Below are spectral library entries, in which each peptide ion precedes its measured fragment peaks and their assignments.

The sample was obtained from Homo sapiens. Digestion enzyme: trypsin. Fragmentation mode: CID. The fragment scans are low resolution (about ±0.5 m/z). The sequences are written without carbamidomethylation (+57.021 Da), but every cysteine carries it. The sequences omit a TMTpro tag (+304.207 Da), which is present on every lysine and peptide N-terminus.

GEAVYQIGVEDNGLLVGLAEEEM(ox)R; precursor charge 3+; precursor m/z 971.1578
451.26 24 y3
580.31 15 y4
661.35 14 b4
707.32 16
709.23 19 y5
780.27 31 y6
781.30 14 y6 isotope
818.90 44 b13²⁺
819.40 35
824.38 18 b5
866.49 19 b14-H2O²⁺
875.40 39 b14²⁺
922.87 11
923.34 13
930.93 18
931.41 31
931.95 16
932.46 21
938.39 12
939.43 13
944.35 14
949.67 15
950.42 100 y8
951.38 51 y8 isotope
952.55 28
953.34 76
954.40 27
956.89 12
959.27 18
981.90 12
1009.98 12 b17²⁺
1049.49 30 y9
1050.50 13 y9 isotope
1065.56 33 b7
1066.45 26 b7 isotope
1066.81 19
1067.39 13
1102.50 15
1162.54 16 y10
1221.69 32 b9
Reliability: 99%

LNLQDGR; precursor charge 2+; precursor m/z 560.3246
232.11 53 y2
288.22 4
303.16 17
418.29 11 b1
451.33 5
475.26 4 y4
488.23 4
491.25 10
530.24 5
532.29 8 b2
533.26 4
538.73 6
539.31 7
542.28 5
551.25 17 precursor-H2O²⁺
551.75 17
552.25 6
645.37 8 b3
699.36 9
702.39 6 y6
746.40 4
773.43 10 b4
817.50 5
818.49 25
833.38 6
888.52 100 b5
889.45 23 b5 isotope
890.40 5
945.45 6 b6
946.46 5
958.49 8
959.53 19
960.49 11
961.45 8
962.54 19
963.53 30
964.54 33
965.50 28
966.55 8
973.56 4
Reliability: 95%

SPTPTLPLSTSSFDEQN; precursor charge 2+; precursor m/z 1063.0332
392.22 10 b1
505.20 4 y4
590.38 21 b3
739.27 4 y6
788.48 11 b5
826.31 6 y7
883.54 6 b6-H2O
900.58 4
901.56 100 b6
902.54 18 b6 isotope
927.41 4 y8
1014.42 13 y9
1041.55 5
1041.94 3
1045.03 6
1045.49 5
1092.46 8
1093.43 4
1111.69 18 b8
1112.66 4 b8 isotope
1188.52 4
1198.71 5 b9
1206.49 5 y11-H2O
1207.54 5 y11-NH3
1224.21 4
1224.58 81 y11
1225.52 25 y11 isotope
1299.77 11 b10
1300.69 3 b10 isotope
1337.60 8 y12
1338.59 3 y12 isotope
1386.78 9 b11
1473.83 4 b12
1535.73 20 y14
1536.71 9 y14 isotope
1620.89 9 b13
1621.83 4 b13 isotope
1733.82 12 y16
1734.80 6 y16 isotope
1864.89 4 b15
Reliability: 99%

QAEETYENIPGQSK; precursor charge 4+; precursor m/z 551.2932
283.16 7
331.18 100
331.67 20
395.71 14
401.73 8 y5-H2O²⁺
410.72 21 y5²⁺
411.24 12
423.22 25
423.68 8
432.19 39 b5²⁺
432.68 11
433.20 10
451.28 41 y1
452.25 9 y1 isotope
487.69 12
496.32 8
496.73 58
497.27 18
504.67 23
505.23 10
513.71 11
533.34 14
538.33 23 y2
542.27 48
542.77 59
564.37 9
578.88 8
579.81 11 y8-H2O²⁺
588.76 13 y8²⁺
589.34 12
601.78 8
661.46 90 y9-H2O²⁺
662.37 15
682.74 7 b9-H2O²⁺
683.27 11
691.81 18 b9²⁺
692.32 10
863.42 13 b5
992.46 57
993.46 11
Reliability: 99%